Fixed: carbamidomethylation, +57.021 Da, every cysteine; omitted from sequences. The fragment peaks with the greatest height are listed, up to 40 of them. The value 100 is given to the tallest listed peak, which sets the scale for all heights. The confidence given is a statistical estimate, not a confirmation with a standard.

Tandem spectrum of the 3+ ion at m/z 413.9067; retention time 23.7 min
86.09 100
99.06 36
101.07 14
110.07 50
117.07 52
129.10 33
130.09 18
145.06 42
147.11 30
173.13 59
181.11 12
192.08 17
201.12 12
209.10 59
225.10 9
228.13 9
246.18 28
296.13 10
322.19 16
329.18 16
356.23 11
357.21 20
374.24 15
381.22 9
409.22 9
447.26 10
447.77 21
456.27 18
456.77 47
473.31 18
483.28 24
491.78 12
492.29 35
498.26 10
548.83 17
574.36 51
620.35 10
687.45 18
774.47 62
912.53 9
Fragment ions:
* 86.09 = Imm-L/I
* 101.07 = Imm-Q
* 110.07 = Imm-H
* 117.07 = a2
* 129.10 = y1-H2O
* 130.09 = y1-NH3
* 145.06 = b2
* 147.11 = y1
* 173.13 = internal-SI-CO
* 181.11 = internal-AH-CO
* 201.12 = internal-SI
* 209.10 = internal-AH
* 225.10 = internal-HS
* 228.13 = internal-VQ
* 246.18 = y2
* 296.13 = internal-AHS
* 322.19 = internal-IAH
* 329.18 = b4
* 356.23 = y3-H2O
* 357.21 = y3-NH3
* 374.24 = y3
* 409.22 = internal-SIAH
* 447.26 = y8-H2O(2+)
* 456.27 = y8(2+)
* 473.31 = y4
* 491.78 = y9(2+)
* 574.36 = y5
* 687.45 = y6
* 774.47 = y7
Matches: {"GSIAHSITVQVK": 0.99}
Mods: none | Molecular formula: C54H94N16O17 | Error: -0.0 ppm | Precursor neutral mass: 1238.698 Da | Stretches of unproven order: G1-S2

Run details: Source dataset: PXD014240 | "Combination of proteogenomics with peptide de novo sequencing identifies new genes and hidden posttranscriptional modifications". Source organism: Sordaria macrospora. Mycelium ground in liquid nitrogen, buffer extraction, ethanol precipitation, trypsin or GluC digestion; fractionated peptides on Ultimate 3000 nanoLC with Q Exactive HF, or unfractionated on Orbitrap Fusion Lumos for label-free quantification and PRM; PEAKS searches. Recorded for this sample: strain: R19027 (wild type); genotype: wild type; genome: PRJNA391581; material: mycelium; time: 7 days; medium: BMM liquid medium; method: trypsin digestion, pH 8. Protein digestion was performed with trypsin.